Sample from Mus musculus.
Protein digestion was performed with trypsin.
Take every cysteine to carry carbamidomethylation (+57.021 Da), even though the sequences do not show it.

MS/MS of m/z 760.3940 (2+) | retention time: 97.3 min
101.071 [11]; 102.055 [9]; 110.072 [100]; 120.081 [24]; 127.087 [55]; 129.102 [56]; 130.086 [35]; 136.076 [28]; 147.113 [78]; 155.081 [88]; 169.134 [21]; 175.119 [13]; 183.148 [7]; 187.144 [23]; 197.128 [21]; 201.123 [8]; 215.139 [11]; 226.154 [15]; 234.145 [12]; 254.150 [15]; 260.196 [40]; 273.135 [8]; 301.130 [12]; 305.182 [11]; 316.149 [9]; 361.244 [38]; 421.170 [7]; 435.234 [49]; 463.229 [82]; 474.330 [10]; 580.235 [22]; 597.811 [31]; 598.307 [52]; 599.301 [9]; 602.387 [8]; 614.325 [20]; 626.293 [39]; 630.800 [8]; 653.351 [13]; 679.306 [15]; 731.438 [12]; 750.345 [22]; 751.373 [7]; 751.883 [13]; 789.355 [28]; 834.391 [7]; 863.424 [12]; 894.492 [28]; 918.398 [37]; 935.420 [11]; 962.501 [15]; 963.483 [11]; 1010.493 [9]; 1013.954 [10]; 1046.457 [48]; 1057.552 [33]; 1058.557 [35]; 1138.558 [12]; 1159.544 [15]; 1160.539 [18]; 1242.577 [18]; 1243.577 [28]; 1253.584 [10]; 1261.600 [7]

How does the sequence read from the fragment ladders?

With m/z 760.3940 and charge 2+, the precursor has a neutral mass of 1518.773 Da.

y ladder, read from the C-terminal end, beginning with water plus a proton (19.018):
y1 147.113: +128.095 = K
y2 260.196: +113.083 = L/I
y3 361.244: +101.048 = T
y4 474.330: +113.086 = L/I
y5 602.387: +128.057 = Q
y7 894.492: +292.105 = tentatively E + Y, order unknown
y8 1057.552: +163.060 = Y
From: last y ion; to: whole peptide (MH+); difference: 462.23 = unidentified residues

b ions: N-terminus first, starting mass one proton (1.007):
b? 463.229: +462.222 = unidentified residues
b? 626.293: +163.064 = Y
b? 789.355: +163.062 = Y
b? 918.398: +129.043 = E
b? 1046.457: +128.059 = Q
b? 1159.544: +113.087 = L/I
Beyond the last b ion, up to the whole peptide (MH+, less water): 342.23 = unidentified residues

These singly charged ions give only part of the sequence: [462.222]YYEQLTLK. L stands for leucine or isoleucine, which have the same mass.

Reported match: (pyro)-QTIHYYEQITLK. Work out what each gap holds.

462.222: (pyro)-QTIH, 462.223 by calculation
The whole peptide comes to 1518.772 Da, against 1518.773 measured.

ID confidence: 99%
Peak assignments: 147.11 = y1 | 260.20 = y2 | 361.24 = y3 | 474.33 = y4 | 602.39 = y5 | 894.49 = y7 | 1057.55 = y8 | 597.81 = y9^2+ | 463.23 = b4 | 626.29 = b5 | 789.36 = b6 | 918.40 = b7 | 1046.46 = b8 | 1159.54 = b9 | 630.80 = b10^2+ | 129.10 = y1-H2O | 130.09 = y1-NH3 | 1242.58 = b10-H2O | 435.23 = a4 | 751.88 = parent-NH3^2+ | 187.14 = internal TI-CO | 197.13 = internal TI-H2O | 215.14 = internal TI | 273.14 = internal HY-CO | 301.13 = internal HY | 421.17 = internal YEQ | 101.07 = imm. Q | 102.06 = imm. E | 110.07 = imm. H | 136.08 = imm. Y | 1058.56 = y8 isotope | 1160.54 = b9 isotope